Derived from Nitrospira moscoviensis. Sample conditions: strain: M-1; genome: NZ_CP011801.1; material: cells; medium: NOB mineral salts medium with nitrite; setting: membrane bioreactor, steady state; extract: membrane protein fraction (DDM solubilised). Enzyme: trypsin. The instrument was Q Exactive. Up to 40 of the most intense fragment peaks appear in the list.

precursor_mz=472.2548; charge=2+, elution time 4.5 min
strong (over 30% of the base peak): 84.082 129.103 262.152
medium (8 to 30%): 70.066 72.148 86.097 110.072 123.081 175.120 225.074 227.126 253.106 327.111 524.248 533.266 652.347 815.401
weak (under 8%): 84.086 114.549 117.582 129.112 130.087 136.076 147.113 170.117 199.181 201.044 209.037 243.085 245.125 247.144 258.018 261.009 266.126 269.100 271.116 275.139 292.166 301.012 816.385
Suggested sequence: KYKFDSR
ID confidence: 0.99
Mods: none; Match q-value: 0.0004; Neutral mass: 942.495 Da; Residues the ladder does not order: F4-D5
Interpreted peaks:
ion	m/z
Imm-K-NH3	84.082
y2+	262.152
y6+	815.401
y5+	652.347
y4+	524.248
y1+	175.120
Imm-Y	136.076
b2+	292.166
b2-NH3+	275.139
y2-NH3+	245.125